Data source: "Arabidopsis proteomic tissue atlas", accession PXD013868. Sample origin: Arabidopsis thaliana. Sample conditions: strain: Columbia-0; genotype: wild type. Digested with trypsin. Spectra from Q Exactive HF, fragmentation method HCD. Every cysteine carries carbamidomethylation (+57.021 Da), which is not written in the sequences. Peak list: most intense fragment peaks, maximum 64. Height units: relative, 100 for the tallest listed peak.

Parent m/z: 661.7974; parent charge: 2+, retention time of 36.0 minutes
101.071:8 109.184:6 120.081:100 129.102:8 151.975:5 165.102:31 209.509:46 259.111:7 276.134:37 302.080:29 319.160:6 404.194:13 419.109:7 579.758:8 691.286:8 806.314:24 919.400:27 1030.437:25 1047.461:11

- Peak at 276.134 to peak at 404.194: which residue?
  The gap is 128.060, which matches glutamine (Q), residue mass 128.059.

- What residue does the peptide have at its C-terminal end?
  K, lysine.

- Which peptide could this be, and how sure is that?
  {"FQQLDQDEDGK": "99%"}

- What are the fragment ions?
  - y3 +DGK, 319.160
- y6 +QDE, 691.286
- y7 +D, 806.314
- y8 +L, 919.400
- y9 +Q, 1047.461
- b2 +FQ, 276.134
- b3 +Q, 404.194
- y1-H2O, 129.102
- y9-NH3, 1030.437
- b2-NH3, 259.111
- Imm-Q, 101.071
- Imm-F, 120.081

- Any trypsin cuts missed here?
  None.